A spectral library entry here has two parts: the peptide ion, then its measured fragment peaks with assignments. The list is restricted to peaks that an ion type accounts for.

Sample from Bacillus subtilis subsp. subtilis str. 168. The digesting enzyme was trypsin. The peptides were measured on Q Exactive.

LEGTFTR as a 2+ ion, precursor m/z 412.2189
102.056 12 Imm-E
120.081 10 Imm-F
158.093 3 y1-17
175.119 15 y1
187.071 6 int. EG
215.139 68 a2
225.123 1 b2-18
243.134 17 b2
249.123 1 int. TF
259.141 8 y2-17
276.166 5 y2
300.156 2 b3
406.208 3 y3-17
423.236 6 y3
524.283 4 y4
563.295 7 y5-18
581.305 100 y5
692.335 8 y6-18
710.347 46 y6
Confidence: 0.99

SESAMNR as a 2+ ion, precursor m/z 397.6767
102.056 5 Imm-E
104.053 4 Imm-M
112.087 2 Imm-R-17
131.081 5 int. SA-28
158.093 3 y1-17
159.076 1 int. SA
175.120 16 y1
189.087 88 a2
199.071 4 b2-18
217.082 34 b2
272.136 11 y2-17
286.104 4 b3-18
289.162 8 y2
304.113 5 b3
403.176 5 y3-17
420.203 15 y3
491.240 13 y4
560.257 3 y5-18
561.249 5 y5-17
578.272 100 y5
689.300 3 y6-18
Confidence: 0.99

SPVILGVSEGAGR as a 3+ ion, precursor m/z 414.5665
102.055 18 Imm-E
112.087 2 Imm-R-17
157.097 6 a2
158.092 15 y1-17
175.119 31 y1
185.092 8 b2
215.114 12 y2-17
232.141 14 y2
266.150 8 b3-18
274.100 3 int. SEG
284.160 27 b3
303.177 7 y3
310.212 7 int. PVI
360.198 100 y4
369.248 4 a4
397.245 13 b4
423.294 6 int. PVIL
471.230 8 y5-18
489.241 17 y5
510.327 3 b5
549.341 5 b6-18
558.265 2 y6-18
567.349 16 b6
576.274 29 y6
666.419 3 b7
714.355 2 y8-18
Confidence: 0.99

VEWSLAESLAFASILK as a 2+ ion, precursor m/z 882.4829
147.113 14 y1
159.092 100 Imm-W
201.123 57 a2
229.118 39 b2
260.197 9 y2
274.117 13 int. WS
460.314 14 y4
531.353 12 y5
678.424 12 y6
749.450 22 y7
1078.615 31 y10
1149.657 58 y11
1349.755 14 y13
Confidence: 0.99